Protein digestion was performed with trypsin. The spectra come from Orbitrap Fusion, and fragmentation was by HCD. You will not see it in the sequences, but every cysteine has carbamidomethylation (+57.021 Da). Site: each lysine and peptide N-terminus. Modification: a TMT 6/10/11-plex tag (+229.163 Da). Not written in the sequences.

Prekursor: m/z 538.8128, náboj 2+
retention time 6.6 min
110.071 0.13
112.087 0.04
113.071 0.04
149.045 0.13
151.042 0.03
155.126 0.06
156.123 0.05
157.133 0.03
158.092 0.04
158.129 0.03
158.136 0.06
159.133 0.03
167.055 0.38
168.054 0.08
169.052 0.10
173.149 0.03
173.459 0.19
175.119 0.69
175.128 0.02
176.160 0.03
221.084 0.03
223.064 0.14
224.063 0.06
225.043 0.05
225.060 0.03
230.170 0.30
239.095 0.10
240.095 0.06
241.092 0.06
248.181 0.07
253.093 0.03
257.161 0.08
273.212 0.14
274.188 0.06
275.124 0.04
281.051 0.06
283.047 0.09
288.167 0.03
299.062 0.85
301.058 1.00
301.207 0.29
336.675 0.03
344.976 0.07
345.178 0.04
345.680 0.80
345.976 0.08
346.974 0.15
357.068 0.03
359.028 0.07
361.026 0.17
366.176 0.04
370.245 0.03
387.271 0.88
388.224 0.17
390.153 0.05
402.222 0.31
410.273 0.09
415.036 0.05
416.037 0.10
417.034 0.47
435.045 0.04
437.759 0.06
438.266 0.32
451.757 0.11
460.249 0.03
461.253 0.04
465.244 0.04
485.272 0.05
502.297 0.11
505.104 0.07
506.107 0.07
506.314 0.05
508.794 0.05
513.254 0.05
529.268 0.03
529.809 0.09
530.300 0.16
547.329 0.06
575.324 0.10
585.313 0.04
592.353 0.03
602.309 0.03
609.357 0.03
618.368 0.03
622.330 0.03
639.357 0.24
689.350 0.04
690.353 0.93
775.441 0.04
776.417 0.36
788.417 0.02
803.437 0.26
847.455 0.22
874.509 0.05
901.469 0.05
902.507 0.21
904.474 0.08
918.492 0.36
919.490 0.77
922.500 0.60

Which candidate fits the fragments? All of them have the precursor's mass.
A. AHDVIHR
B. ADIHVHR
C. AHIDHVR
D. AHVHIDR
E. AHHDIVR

AHHDIVR, listed as E.

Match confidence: very high
Fragment ions: 175.119: y1, 274.188: y2, 387.271: y3, 502.297: y4, 639.357: y5, 776.417: y6, 301.207: b1, 438.266: b2, 575.324: b3, 690.353: b4, 345.680: b4++, 803.437: b5, 402.222: b5++, 902.507: b6, 451.757: b6++, 158.092: y1-NH3, 257.161: y2-NH3, 370.245: y3-NH3, 485.272: y4-NH3, 622.330: y5-NH3, 336.675: b4-H2O++, 273.212: a1, 410.273: a2, 547.329: a3, 775.441: a5, 874.509: a6, 529.809: precursor-H2O++, 530.300: precursor-NH3++, 253.093: internal HD, 275.124: internal HH, 366.176: internal HDI, 390.153: internal HHD, 465.244: internal HDIV, 110.071: imm. H, 112.087: imm. R-NH3, 230.170: intact tag